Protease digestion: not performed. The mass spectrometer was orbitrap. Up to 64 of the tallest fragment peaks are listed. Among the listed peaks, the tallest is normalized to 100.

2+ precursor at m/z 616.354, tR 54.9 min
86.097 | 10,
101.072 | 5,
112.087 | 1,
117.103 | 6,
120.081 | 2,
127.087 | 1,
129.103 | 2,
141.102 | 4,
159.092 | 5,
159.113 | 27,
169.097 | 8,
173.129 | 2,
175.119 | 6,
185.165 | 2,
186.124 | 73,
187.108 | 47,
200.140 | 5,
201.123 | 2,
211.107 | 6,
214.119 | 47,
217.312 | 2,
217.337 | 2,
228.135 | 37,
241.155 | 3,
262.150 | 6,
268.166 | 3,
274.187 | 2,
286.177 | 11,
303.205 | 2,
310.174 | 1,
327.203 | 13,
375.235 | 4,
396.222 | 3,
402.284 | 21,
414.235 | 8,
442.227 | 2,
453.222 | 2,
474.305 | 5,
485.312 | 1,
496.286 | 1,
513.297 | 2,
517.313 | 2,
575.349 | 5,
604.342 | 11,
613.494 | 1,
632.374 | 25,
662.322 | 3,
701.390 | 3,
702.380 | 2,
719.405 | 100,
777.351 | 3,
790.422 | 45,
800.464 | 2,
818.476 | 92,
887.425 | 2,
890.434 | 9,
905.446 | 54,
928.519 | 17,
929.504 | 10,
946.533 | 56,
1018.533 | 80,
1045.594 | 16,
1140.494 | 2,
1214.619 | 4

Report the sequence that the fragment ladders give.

The precursor, m/z 616.354 with charge state 2+, has neutral mass 1230.693 Da.

y series (read from the C-terminus; start 19.018, water plus a proton):
y1 175.119: +156.101 = R
y2 262.150: +87.031 = S
y3 375.235: +113.085 = L/I
y4 474.305: +99.070 = V
y5 575.349: +101.044 = T
y6 632.374: +57.025 = G
y7 719.405: +87.031 = S
y8 818.476: +99.071 = V
y9 946.533: +128.057 = Q
y10 1045.594: +99.061 = V
Remainder from the last y ion to MH+: 186.11 = perhaps S + V (order unknown)

Reading from the N-terminal end, the b series starts at a proton (1.007):
b2 187.108: +186.101 = perhaps S + V (order unknown)
b3 286.177: +99.069 = V
b4 414.235: +128.058 = Q
b5 513.297: +99.062 = V

These steps get as far as [186.101]VQVSGTVLSR, leaving the gaps open. Any L could be I.

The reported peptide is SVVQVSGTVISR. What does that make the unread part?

186.101 = SV (calculated 186.100)
Peptide mass: 1230.693 Da (calculated).

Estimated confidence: 99%
Peak annotations: 86.097 imm(L/I); 101.072 imm(Q); 112.087 imm(R-NH3); 159.113 a2; 169.097 b2-H2O; 173.129 int(TV-CO); 175.119 y1; 187.108 b2; 200.140 int(VQ-CO); 201.123 int(TV); 228.135 int(VQ); 262.150 y2; 268.166 b3-H2O; 286.177 b3; 327.203 int(VVQ); 375.235 y3; 396.222 b4-H2O; 414.235 b4; 474.305 y4; 485.312 a5; 513.297 b5; 575.349 y5; 632.374 y6; 701.390 y7-H2O; 702.380 y7-NH3; 719.405 y7; 800.464 y8-H2O; 818.476 y8; 928.519 y9-H2O; 929.504 y9-NH3; 946.533 y9; 1045.594 y10